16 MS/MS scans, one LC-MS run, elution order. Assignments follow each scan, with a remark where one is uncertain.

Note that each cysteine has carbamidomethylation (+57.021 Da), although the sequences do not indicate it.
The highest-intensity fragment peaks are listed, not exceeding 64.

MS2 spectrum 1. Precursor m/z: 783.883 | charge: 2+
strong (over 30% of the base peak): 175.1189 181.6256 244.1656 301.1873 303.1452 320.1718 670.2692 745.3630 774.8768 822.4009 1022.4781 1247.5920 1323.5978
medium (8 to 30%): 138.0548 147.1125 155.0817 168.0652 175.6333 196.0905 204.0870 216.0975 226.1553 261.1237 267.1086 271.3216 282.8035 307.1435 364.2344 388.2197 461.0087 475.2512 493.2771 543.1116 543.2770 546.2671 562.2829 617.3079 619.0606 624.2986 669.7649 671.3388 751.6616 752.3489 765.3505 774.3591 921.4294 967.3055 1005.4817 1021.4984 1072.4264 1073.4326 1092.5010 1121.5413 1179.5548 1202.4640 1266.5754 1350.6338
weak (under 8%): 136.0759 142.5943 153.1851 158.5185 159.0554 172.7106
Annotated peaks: 136.0759: Y immonium, 147.1125: y1, 155.0817: GP internal, 226.1553: y2-H2O, 244.1656: y2, 261.1237: PY internal, 301.1873: y3, 303.1452: b2-NH3, 320.1718: b2, 388.2197: y4, 475.2512: y5, 546.2671: b4, 562.2829: y6, 617.3079: b5, 624.2986: y12²⁺, 745.3630: b6, 774.8768: p-H2O²⁺, 822.4009: y8, 1005.4817: b8, 1021.4984: y10, 1247.5920: y12, 1266.5754: b11, 1323.5978: b12
Potential peptides:
* YRPEAQPYSSSGPK (confidence 0.99)

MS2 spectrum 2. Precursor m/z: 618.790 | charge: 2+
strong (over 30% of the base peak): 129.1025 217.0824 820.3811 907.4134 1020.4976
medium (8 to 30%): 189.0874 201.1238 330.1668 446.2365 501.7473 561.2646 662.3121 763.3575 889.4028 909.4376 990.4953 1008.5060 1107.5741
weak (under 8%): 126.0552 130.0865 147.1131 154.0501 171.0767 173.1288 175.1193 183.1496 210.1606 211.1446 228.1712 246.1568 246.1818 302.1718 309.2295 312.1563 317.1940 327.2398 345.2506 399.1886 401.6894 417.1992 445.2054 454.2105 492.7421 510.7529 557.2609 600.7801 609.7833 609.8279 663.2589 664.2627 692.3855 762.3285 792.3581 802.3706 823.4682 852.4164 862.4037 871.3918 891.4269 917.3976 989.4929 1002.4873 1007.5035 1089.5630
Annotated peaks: 173.1288: LS-CO internal, 175.1193: y1, 189.0874: a2, 201.1238: LS internal, 217.0824: b2, 246.1568: y2, 302.1718: a3, 312.1563: b3-H2O, 317.1940: y3, 330.1668: b3, 399.1886: b4-H2O, 401.6894: y8-H2O²⁺, 417.1992: b4, 445.2054: y9-H2O²⁺, 446.2365: y4, 454.2105: y9²⁺, 501.7473: y10-H2O²⁺, 510.7529: y10²⁺, 557.2609: b6-H2O, 561.2646: y5, 609.7833: p-H2O²⁺, 662.3121: y6, 763.3575: y7, 802.3706: y8-H2O, 820.3811: y8, 889.4028: y9-H2O, 907.4134: y9, 1002.4873: y10-H2O, 1020.4976: y10
Potential peptides:
* SELSGTTDEAAR (confidence 0.99)
Further peaks fit a co-eluting peptide: KVVGCSCVVVK, 2+, precursor 617.84. Ions: 147.1131: y1, 228.1712: b2, 246.1818: y2, 327.2398: b3, 345.2506: y3, 989.4929: b9, 1007.5035: y9

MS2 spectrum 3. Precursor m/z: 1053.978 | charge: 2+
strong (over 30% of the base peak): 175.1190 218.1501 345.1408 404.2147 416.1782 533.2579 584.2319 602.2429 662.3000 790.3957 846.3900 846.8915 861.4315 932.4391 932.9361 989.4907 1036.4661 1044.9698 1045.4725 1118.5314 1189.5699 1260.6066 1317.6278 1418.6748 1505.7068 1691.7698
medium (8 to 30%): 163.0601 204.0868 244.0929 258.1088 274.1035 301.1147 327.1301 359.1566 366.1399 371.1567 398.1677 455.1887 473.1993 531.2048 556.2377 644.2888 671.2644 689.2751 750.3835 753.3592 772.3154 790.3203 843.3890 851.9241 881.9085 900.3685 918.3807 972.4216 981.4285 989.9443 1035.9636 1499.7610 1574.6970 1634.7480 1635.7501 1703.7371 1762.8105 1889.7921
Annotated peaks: 218.1501: y2, 244.0929: b3, 258.1088: AGE internal, 274.1035: GDT internal, 327.1301: b4-H2O, 345.1408: b4, 359.1566: TAGE internal, 398.1677: b5-H2O, 404.2147: y4, 416.1782: b5, 455.1887: b6-H2O, 473.1993: b6, 533.2579: y5, 584.2319: b7-H2O, 602.2429: b7, 644.2888: y6-H2O, 662.3000: y6, 671.2644: b8-H2O, 689.2751: b8, 753.3592: y16²⁺, 772.3154: b9-H2O, 790.3203: b9, 790.3957: y7, 846.3900: y18²⁺, 846.8915: y18²⁺ isotope, 861.4315: y8, 881.9085: y19²⁺, 900.3685: b11-H2O, 918.3807: b11, 932.4391: y20²⁺, 932.9361: y20²⁺ isotope, 981.4285: y21-NH3²⁺, 989.4907: y10, 989.9443: y21²⁺, 1044.9698: p-H2O²⁺, 1045.4725: p-H2O²⁺ isotope, 1118.5314: y11, 1189.5699: y12, 1260.6066: y13, 1317.6278: y14, 1418.6748: y15, 1505.7068: y16, 1574.6970: b18, 1634.7480: y17, 1635.7501: y17 isotope, 1691.7698: y18, 1703.7371: b19, 1762.8105: y19, 1889.7921: b21
Potential peptides:
* AGDTAGESTGAAEGAAKEEGEAK (confidence 0.99)

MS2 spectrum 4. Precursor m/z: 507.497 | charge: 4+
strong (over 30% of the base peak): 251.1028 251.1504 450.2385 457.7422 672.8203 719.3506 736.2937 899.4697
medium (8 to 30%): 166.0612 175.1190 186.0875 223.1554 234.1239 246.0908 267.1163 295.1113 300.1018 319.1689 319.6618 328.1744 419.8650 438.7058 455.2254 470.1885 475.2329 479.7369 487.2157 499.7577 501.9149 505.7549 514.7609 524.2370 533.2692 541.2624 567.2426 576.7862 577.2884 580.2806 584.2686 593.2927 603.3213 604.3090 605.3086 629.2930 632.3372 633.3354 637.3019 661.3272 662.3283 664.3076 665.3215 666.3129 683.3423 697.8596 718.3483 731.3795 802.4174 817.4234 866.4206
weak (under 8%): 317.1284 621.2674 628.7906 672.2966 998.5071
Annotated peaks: 175.1190: y1, 317.1284: ANM internal, 450.2385: y8²⁺, 470.1885: b4-NH3, 487.2157: b4, 505.7549: y9-H2O²⁺, 514.7609: y9²⁺, 567.2426: b5-NH3, 580.2806: y10²⁺, 584.2686: b5, 603.3213: y5, 628.7906: y11-NH3²⁺, 637.3019: y11²⁺, 664.3076: y12-NH3²⁺, 665.3215: b6-H2O, 666.3129: b6-NH3, 672.8203: y12²⁺, 683.3423: b6, 731.3795: y6, 802.4174: y7, 899.4697: y8
Potential peptides:
* QKDDPVANMEPAQGENKR (confidence 0.99)

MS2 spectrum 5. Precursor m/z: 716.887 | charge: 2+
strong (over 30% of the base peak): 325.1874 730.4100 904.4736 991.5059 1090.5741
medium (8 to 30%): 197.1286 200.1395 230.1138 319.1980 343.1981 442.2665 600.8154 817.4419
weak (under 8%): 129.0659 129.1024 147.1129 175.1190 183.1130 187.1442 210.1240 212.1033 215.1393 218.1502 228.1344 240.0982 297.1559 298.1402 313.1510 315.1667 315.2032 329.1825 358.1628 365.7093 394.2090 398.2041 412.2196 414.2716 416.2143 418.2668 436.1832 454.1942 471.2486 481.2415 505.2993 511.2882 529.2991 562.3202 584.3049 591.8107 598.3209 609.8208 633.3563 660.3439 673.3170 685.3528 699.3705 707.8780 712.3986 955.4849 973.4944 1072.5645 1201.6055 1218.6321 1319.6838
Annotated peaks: 129.0659: AG internal, 129.1024: y1-H2O, 147.1129: y1, 187.1442: a2, 197.1286: b2-H2O, 200.1395: y2-H2O, 212.1033: TQ-H2O internal, 215.1393: b2, 218.1502: y2, 228.1344: QV internal, 230.1138: TQ internal, 297.1559: QVS-H2O internal, 313.1510: SPAG internal, 315.1667: QVS internal, 315.2032: a3, 319.1980: y3, 325.1874: b3-H2O, 329.1825: TQV internal, 343.1981: b3, 365.7093: y8²⁺, 412.2196: PAGSV internal, 414.2716: a4, 416.2143: TQVS internal, 418.2668: y4, 442.2665: b4, 505.2993: y5, 511.2882: b5-H2O, 529.2991: b5, 562.3202: y6, 598.3209: b6-H2O, 600.8154: y13-H2O²⁺, 609.8208: y13²⁺, 633.3563: y7, 660.3439: y14²⁺, 685.3528: b7-H2O, 707.8780: p-H2O²⁺, 712.3986: y8-H2O, 730.4100: y8, 817.4419: y9, 904.4736: y10, 973.4944: y11-H2O, 991.5059: y11, 1072.5645: y12-H2O, 1090.5741: y12, 1201.6055: y13-NH3, 1218.6321: y13, 1319.6838: y14
Potential peptides:
* ITQVSSSPAGSVTAK (confidence 0.99)

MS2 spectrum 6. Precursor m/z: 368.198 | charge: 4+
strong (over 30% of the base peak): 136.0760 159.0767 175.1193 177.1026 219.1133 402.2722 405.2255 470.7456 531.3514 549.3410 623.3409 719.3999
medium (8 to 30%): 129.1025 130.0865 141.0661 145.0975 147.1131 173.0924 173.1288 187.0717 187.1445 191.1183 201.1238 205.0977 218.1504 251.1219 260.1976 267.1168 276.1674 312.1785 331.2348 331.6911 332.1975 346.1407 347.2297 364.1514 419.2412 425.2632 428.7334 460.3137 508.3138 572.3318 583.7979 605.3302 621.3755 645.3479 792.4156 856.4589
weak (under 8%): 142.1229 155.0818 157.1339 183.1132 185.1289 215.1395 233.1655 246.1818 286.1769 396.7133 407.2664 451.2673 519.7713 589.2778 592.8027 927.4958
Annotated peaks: 175.1193: y1, 187.1445: a2, 215.1395: b2, 286.1769: b3, 312.1785: y2, 425.2632: y3, 428.7334: y6²⁺, 519.7713: y8-NH3²⁺, 572.3318: y4, 583.7979: y9-H2O²⁺, 592.8027: y9²⁺, 719.3999: y5, 856.4589: y6, 927.4958: y7
Potential peptides:
* LTAEQAHFFLHR (confidence 0.99)

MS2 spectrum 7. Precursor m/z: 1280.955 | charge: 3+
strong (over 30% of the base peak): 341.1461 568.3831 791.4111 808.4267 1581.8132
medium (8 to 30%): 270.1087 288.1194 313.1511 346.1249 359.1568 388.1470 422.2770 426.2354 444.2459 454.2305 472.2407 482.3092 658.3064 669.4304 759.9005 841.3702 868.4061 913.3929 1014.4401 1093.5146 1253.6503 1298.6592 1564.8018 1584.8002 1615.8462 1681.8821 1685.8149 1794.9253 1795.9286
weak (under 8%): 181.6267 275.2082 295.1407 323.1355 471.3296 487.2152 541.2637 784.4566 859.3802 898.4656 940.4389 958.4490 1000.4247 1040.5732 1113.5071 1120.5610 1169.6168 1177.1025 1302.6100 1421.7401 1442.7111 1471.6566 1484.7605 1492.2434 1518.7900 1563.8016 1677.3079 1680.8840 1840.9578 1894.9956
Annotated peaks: 270.1087: b3-H2O, 275.2082: y2, 288.1194: b3, 341.1461: b4-H2O, 346.1249: SEE internal, 359.1568: b4, 388.1470: SDNA internal, 422.2770: PPVK internal, 444.2459: a5, 454.2305: b5-H2O, 471.3296: y4, 472.2407: b5, 541.2637: b6-H2O, 568.3831: y5, 669.4304: y6, 784.4566: y7, 791.4111: y14²⁺, 841.3702: b9-H2O, 859.3802: b9, 940.4389: b10-H2O, 958.4490: b10, 1040.5732: y9, 1169.6168: y10, 1298.6592: y11, 1471.6566: b15-H2O, 1484.7605: y13, 1563.8016: y14-H2O, 1564.8018: y14-H2O isotope, 1581.8132: y14, 1680.8840: y15, 1681.8821: y15 isotope, 1794.9253: y16, 1795.9286: y16 isotope
Potential peptides:
* EGTAISDNAVEDSSIISEEVNVPSVEEQQDTPPVKK (confidence 0.90)

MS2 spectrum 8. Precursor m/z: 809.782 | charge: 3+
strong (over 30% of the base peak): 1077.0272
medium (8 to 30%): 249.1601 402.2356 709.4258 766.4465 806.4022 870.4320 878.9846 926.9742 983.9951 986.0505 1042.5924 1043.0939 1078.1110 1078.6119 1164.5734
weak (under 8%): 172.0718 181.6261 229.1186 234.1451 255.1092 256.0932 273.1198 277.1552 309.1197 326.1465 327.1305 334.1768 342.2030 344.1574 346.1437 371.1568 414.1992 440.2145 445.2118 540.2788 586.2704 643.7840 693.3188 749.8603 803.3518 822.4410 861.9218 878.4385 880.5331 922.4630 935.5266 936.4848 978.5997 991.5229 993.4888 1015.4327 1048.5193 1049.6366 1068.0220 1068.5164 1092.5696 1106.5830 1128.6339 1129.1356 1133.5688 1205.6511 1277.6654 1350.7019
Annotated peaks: 172.0718: b2, 234.1451: y2, 249.1601: y5-H2O²⁺, 255.1092: b3-H2O, 256.0932: b3-NH3, 273.1198: b3, 326.1465: b4-H2O, 327.1305: b4-NH3, 342.2030: ILD internal, 344.1574: b4, 402.2356: y4, 440.2145: b5-NH3, 540.2788: b6-H2O, 709.4258: y7, 766.4465: y8, 822.4410: y16²⁺, 878.9846: y17²⁺, 935.5266: y18²⁺, 978.5997: y10, 986.0505: y19²⁺, 1042.5924: y20²⁺, 1043.0939: y20²⁺ isotope, 1049.6366: y11, 1078.1110: y21²⁺, 1078.6119: y21²⁺ isotope, 1128.6339: y22²⁺, 1129.1356: y22²⁺ isotope
Potential peptides:
* NGTALTILDQDHVAVLGPPLPASK (confidence 0.99)

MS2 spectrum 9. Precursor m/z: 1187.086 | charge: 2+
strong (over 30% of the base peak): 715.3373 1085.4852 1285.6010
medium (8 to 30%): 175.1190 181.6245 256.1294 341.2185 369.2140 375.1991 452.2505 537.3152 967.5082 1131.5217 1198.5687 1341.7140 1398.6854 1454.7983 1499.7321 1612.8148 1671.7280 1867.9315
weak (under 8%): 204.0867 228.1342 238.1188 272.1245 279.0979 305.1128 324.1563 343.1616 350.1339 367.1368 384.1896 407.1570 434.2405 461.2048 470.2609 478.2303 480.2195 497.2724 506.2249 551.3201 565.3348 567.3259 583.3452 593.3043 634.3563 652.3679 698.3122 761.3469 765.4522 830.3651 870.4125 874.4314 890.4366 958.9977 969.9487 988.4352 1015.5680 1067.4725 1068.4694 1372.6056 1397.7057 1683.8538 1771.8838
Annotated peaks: 175.1190: y1, 228.1342: VGA internal, 238.1188: APS-H2O internal, 256.1294: APS internal, 272.1245: DVG internal, 279.0979: b2, 343.1616: DVGA internal, 369.2140: PSAI internal, 375.1991: y3, 470.2609: PSAIT internal, 478.2303: a5, 506.2249: b5, 583.3452: PSAITI internal, 698.3122: y6-NH3, 715.3373: y6, 761.3469: b8, 830.3651: y7, 874.4314: b9, 988.4352: y9, 1067.4725: y10-H2O, 1068.4694: y10-NH3, 1085.4852: y10, 1198.5687: y11, 1285.6010: y12, 1398.6854: y13, 1499.7321: y14, 1612.8148: y15, 1683.8538: y16, 1867.9315: y18
Potential peptides:
* YDVGAPSAITISLPGTDPQDAER (confidence 0.99)

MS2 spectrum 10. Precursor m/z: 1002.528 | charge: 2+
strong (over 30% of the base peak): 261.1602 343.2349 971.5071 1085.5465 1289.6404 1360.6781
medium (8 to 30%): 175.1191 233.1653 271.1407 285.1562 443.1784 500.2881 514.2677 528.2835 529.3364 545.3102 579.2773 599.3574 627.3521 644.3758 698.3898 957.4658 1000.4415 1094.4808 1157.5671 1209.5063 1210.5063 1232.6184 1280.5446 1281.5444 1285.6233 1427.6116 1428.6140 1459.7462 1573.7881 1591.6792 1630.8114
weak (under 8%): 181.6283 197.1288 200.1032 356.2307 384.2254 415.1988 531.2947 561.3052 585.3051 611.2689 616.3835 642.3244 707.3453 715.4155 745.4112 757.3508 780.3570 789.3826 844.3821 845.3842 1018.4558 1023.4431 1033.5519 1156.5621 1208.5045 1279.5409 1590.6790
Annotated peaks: 197.1288: VP internal, 233.1653: a2, 261.1602: b2, 271.1407: GNV internal, 285.1562: LGN internal, 343.2349: y3, 356.2307: b3-H2O, 384.2254: LGNV internal, 443.1784: PETD internal, 528.2835: b5-NH3, 529.3364: y5, 545.3102: b5, 616.3835: a6, 627.3521: b6-NH3, 644.3758: b6, 698.3898: b7-NH3, 715.4155: b7, 745.4112: y7, 971.5071: y9, 1033.5519: b10, 1085.5465: y10, 1232.6184: y11, 1289.6404: y12, 1459.7462: y14, 1573.7881: y15, 1630.8114: y16
Potential peptides:
* FLLGNVAGFNPETDSVPVK (confidence 0.99)
Further peaks fit a co-eluting peptide: RQDLEDSLQAQQYFADANEAESWMR, 3+, precursor 1001.12. Ions: 175.1191: y1, 642.3244: b5, 757.3508: b6, 844.3821: b7, 957.4658: b8, 1156.5621: b10, 1208.5045: y10, 1279.5409: y11

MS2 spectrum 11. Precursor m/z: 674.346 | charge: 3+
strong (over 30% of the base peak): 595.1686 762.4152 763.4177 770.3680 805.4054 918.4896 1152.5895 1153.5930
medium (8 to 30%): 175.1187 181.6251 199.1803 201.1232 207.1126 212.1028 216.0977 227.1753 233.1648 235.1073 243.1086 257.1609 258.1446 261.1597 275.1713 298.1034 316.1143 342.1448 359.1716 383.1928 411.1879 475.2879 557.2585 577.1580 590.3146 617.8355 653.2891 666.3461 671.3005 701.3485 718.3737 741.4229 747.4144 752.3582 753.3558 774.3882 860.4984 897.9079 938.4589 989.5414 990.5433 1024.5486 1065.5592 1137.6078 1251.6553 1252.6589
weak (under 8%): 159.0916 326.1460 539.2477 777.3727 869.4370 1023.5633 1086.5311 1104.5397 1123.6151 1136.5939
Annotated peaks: 201.1232: IS internal, 207.1126: SF-CO internal, 216.0977: SQ internal, 233.1648: FI-CO internal, 235.1073: SF internal, 243.1086: QN internal, 257.1609: y2-H2O, 258.1446: y2-NH3, 261.1597: FI internal, 275.1713: y2, 298.1034: b3-H2O, 316.1143: b3, 411.1879: b4-H2O, 475.2879: y4, 539.2477: b5-H2O, 557.2585: b5, 590.3146: y5, 653.2891: b6-H2O, 671.3005: b6, 701.3485: y6-NH3, 718.3737: y6, 752.3582: b7-H2O, 770.3680: b7, 805.4054: y7, 869.4370: b8, 918.4896: y8, 938.4589: b9-H2O, 1065.5592: y9, 1152.5895: y10, 1153.5930: y10 isotope, 1251.6553: y11, 1252.6589: y11 isotope
Potential peptides:
* EADIQNVVSFISQDSIQK (confidence 0.99)

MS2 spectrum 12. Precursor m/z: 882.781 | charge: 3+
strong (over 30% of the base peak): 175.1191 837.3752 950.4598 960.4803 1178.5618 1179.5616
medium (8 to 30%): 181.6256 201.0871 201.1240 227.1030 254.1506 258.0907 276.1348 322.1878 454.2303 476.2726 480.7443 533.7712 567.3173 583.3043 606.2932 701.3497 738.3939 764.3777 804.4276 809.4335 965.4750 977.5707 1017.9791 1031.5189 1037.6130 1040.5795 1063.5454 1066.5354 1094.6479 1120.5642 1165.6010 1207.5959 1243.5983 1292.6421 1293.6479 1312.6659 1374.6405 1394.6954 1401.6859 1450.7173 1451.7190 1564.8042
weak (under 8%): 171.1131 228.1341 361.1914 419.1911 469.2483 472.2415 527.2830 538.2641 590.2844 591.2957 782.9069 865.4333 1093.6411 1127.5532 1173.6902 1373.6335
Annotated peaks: 201.1240: b2, 480.7443: y9²⁺, 606.2932: b6, 701.3497: y13²⁺, 960.4803: y9, 1031.5189: y10, 1401.6859: y13
Potential peptides:
* SLNFGSLPGTVTAPCLAPTGVSWADK (confidence 0.60)
Further peaks fit a co-eluting peptide: HPFASVVAQEVFQSGIIPSDTDFR, 3+, precursor 883.11. Ions: 175.1191: y1, 322.1878: y2, 538.2641: y4, 738.3939: b7, 809.4335: b8, 837.3752: y7, 950.4598: y8, 1063.5454: y9, 1066.5354: b10, 1120.5642: y10, 1165.6010: b11, 1207.5959: y11, 1312.6659: b12

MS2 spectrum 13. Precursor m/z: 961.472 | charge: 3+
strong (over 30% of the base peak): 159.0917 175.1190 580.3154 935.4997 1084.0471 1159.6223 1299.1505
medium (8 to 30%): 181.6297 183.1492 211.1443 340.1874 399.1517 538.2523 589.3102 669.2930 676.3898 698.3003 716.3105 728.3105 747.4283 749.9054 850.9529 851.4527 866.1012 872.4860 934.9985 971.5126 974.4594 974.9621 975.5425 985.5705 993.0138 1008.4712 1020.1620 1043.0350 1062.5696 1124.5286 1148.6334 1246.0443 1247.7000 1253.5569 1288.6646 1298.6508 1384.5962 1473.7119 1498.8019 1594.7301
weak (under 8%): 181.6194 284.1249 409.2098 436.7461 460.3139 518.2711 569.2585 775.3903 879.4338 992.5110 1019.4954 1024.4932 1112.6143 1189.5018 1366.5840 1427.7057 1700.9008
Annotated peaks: 340.1874: PLE internal, 409.2098: PPDV internal, 460.3139: y4, 538.2523: PPDVE internal, 569.2585: b6-H2O, 580.3154: y11²⁺, 669.2930: PPDVEM internal, 676.3898: y6, 698.3003: b7-H2O, 716.3105: b7, 747.4283: y7, 749.9054: y14²⁺, 975.5425: y9, 1062.5696: y10, 1084.0471: y20²⁺, 1159.6223: y11, 1253.5569: b12, 1288.6646: y12, 1366.5840: b13-H2O, 1384.5962: b13, 1498.8019: y14, 1594.7301: b15
Potential peptides:
* GALEESEPPDVEMPLEPSDIATDLSLK (confidence 0.90)
Further peaks fit a co-eluting peptide: KGSITSVQAIYVPADDLTDPAPATTFAHLDATTVLSR, 4+, precursor 961.50. Ions: 175.1190: y1, 872.4860: b9, 985.5705: b10, 1112.6143: y10, 1148.6334: b11, 1247.7000: b12, 1700.9008: y16

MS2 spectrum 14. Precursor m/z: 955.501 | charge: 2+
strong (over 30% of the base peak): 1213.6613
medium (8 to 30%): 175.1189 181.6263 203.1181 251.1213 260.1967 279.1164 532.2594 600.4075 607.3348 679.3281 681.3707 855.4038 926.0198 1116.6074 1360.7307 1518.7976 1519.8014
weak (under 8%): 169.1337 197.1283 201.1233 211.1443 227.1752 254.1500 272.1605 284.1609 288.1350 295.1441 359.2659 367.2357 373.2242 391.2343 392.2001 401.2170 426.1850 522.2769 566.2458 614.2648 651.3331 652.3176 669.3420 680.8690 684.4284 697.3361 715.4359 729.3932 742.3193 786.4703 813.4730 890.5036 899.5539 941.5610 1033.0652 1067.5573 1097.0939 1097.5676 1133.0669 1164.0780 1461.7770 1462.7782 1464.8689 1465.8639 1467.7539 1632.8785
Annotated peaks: 251.1213: a2, 254.1500: LGT-H2O internal, 260.1967: y2, 272.1605: LGT internal, 279.1164: b2, 359.2659: y3, 392.2001: b3, 532.2594: b5-H2O, 600.4075: y5, 607.3348: y11²⁺, 614.2648: PGCLAD internal, 669.3420: a6, 679.3281: b6-H2O, 680.8690: y12²⁺, 681.3707: y12²⁺ isotope, 697.3361: b6, 715.4359: y6, 786.4703: y7, 899.5539: y8, 1116.6074: y10, 1213.6613: y11, 1360.7307: y12, 1461.7770: y13, 1462.7782: y13 isotope, 1518.7976: y14, 1519.8014: y14 isotope
Potential peptides:
* FMLGTFPGCLADQIVLK (confidence 0.99)
Further peaks fit a co-eluting peptide: SFQGPVLIGSAQGGVNIEDVAAENPEAILKEPVDIIK, 4+, precursor 955.26. Ions: 684.4284: y6, 729.3932: b7, 813.4730: y7, 941.5610: y8, 1464.8689: y13

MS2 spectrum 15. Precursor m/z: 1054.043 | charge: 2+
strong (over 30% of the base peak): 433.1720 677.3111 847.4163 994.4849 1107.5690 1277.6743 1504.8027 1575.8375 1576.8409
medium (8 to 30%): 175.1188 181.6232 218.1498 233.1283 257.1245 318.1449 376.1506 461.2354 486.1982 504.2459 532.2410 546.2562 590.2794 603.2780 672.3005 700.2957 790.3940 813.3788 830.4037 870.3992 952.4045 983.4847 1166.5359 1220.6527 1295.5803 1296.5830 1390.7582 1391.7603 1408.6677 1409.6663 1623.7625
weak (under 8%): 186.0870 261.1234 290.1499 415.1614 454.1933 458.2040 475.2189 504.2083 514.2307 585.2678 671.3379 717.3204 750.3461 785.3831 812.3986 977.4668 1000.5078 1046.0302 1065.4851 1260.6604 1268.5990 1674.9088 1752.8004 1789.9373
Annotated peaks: 186.0870: AN internal, 218.1498: y2, 233.1283: PY-CO internal, 261.1234: PY internal, 290.1499: a3, 318.1449: b3, 376.1506: PYD internal, 415.1614: b4-H2O, 433.1720: b4, 461.2354: y4, 475.2189: PYDV internal, 504.2459: a5, 514.2307: b5-H2O, 532.2410: b5, 546.2562: PYDVA internal, 585.2678: b6-H2O, 590.2794: y5, 603.2780: b6, 677.3111: y6, 700.2957: b7-NH3, 717.3204: b7, 790.3940: y7, 812.3986: b8-H2O, 813.3788: b8-NH3, 830.4037: b8, 847.4163: y8, 870.3992: b9-NH3, 977.4668: y9-NH3, 983.4847: b10-NH3, 994.4849: y9, 1000.5078: b10, 1107.5690: y10, 1220.6527: y11, 1260.6604: b12, 1277.6743: y12, 1390.7582: y13, 1391.7603: y13 isotope, 1504.8027: y14, 1575.8375: y15, 1576.8409: y15 isotope, 1674.9088: y16, 1789.9373: y17
Potential peptides:
* GPYDVANLGLLFGLSENEAK (confidence 0.99)

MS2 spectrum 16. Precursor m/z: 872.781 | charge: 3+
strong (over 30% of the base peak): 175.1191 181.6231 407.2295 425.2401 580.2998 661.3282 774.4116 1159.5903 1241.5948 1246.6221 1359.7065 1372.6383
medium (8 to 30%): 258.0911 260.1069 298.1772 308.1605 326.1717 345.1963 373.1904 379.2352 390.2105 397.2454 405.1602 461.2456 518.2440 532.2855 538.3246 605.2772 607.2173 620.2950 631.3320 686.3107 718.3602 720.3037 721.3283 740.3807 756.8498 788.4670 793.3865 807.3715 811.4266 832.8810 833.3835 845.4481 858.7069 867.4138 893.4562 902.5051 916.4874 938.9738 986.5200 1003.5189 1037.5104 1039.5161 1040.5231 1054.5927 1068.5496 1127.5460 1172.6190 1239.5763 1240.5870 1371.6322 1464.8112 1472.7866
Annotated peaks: 175.1191: y1, 258.0911: PC internal, 298.1772: a3, 308.1605: b3-H2O, 326.1717: b3, 397.2454: a4, 405.1602: PCF internal, 407.2295: b4-H2O, 425.2401: b4, 518.2440: PCFI internal, 538.3246: b5, 580.2998: y11²⁺, 631.3320: PCFII internal, 718.3602: PCFIIS internal, 740.3807: b7, 788.4670: y8, 902.5051: y9, 938.9738: y17²⁺, 1159.5903: y11, 1240.5870: b11-NH3, 1241.5948: b11-NH3 isotope, 1246.6221: y12, 1359.7065: y13, 1472.7866: y14
Potential peptides:
* (pyro)-QITVIDSPCFIISPCNSSAALALR (confidence 0.90)

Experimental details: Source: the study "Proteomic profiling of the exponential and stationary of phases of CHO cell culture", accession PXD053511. Organism of origin: Cricetulus griseus. Proteolysis: trypsin. Fragment spectra were generated by HCD and measured on Orbitrap Eclipse.